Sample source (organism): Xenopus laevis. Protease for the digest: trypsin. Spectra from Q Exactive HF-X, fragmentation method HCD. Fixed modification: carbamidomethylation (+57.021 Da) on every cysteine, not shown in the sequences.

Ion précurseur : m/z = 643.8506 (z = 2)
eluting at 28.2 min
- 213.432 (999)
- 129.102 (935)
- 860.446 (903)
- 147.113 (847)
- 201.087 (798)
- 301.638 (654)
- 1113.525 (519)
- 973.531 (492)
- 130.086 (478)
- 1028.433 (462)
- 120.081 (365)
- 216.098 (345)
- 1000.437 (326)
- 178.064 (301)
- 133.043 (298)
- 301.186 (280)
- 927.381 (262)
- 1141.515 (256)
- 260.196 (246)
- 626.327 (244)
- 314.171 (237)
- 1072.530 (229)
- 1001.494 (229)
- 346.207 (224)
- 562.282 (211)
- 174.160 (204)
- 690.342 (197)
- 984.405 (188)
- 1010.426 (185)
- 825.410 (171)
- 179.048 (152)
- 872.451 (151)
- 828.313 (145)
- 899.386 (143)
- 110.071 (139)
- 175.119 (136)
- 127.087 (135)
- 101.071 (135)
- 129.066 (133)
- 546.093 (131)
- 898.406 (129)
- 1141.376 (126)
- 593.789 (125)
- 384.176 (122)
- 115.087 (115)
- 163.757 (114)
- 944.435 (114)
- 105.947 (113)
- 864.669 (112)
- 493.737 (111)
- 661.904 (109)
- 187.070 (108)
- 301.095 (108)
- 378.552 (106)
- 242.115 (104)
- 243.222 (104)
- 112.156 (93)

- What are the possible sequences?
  {"EAILGIQSEAQK": "very high, 99%"}

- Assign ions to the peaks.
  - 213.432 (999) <?>
- 129.102 (935) <y1-H2O>
- 860.446 (903) <y8>
- 147.113 (847) <y1>
- 201.087 (798) <b2>
- 301.638 (654) <?>
- 1113.525 (519) <?>
- 973.531 (492) <y9>
- 130.086 (478) <y1-NH3>
- 1028.433 (462) <?>
- 120.081 (365) <?>
- 216.098 (345) <?>
- 1000.437 (326) <?>
- 178.064 (301) <?>
- 133.043 (298) <?>
- 301.186 (280) <?>
- 927.381 (262) <?>
- 1141.515 (256) <?>
- 260.196 (246) <?>
- 626.327 (244) <?>
- 314.171 (237) <b3>
- 1072.530 (229) <?>
- 1001.494 (229) <?>
- 346.207 (224) <y3>
- 562.282 (211) <y5>
- 174.160 (204) <?>
- 690.342 (197) <y6>
- 984.405 (188) <?>
- 1010.426 (185) <?>
- 825.410 (171) <?>
- 179.048 (152) <?>
- 872.451 (151) <?>
- 828.313 (145) <?>
- 899.386 (143) <?>
- 110.071 (139) <?>
- 175.119 (136) <?>
- 127.087 (135) <?>
- 101.071 (135) <imm Q>
- 129.066 (133) <?>
- 546.093 (131) <?>
- 898.406 (129) <?>
- 1141.376 (126) <?>
- 593.789 (125) <?>
- 384.176 (122) <?>
- 115.087 (115) <?>
- 163.757 (114) <?>
- 944.435 (114) <?>
- 105.947 (113) <?>
- 864.669 (112) <?>
- 493.737 (111) <?>
- 661.904 (109) <?>
- 187.070 (108) <?>
- 301.095 (108) <?>
- 378.552 (106) <?>
- 242.115 (104) <?>
- 243.222 (104) <?>
- 112.156 (93) <?>